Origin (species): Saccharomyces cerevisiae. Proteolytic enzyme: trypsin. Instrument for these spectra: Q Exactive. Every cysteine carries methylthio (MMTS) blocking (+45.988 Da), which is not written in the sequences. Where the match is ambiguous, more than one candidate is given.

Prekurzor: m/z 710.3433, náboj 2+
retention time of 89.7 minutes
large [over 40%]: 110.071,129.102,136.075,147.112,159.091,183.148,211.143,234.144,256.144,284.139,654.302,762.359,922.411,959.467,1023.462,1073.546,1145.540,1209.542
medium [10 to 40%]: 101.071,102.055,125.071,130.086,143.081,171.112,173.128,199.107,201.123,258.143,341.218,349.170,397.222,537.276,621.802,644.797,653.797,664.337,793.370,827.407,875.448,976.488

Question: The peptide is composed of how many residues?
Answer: The peptide is 11 residues long.

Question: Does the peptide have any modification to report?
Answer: Yes (oxidation on M8).

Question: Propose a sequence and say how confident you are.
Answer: LPWTEEEM[+15.9949]IQK (99%)

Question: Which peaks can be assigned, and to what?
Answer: 147.112 y1; 664.337 y5; 793.370 y6; 922.411 y7; 1023.462 y8; 1209.542 y9; 653.797 y10++; 211.143 b2; 397.222 b3; 129.102 y1-H2O; 130.086 y1-NH3; 258.143 y2-NH3; 959.467 y8-CH4SO; 1145.540 y9-CH4SO; 621.802 y10-CH4SO++; 644.797 y10-H2O++; 183.148 a2; 256.144 internal-PW-CO; 284.139 internal-PW; 101.071 immonium Q; 102.055 immonium E; 159.091 immonium W; 654.302 y10++ 13C

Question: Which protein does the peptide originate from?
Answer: 2-dehydropantoate 2-reductase (PAN5, P38787), residues 171 to 181.

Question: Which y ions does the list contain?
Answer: y1, y5, y6, y7, y8, y9 and y10.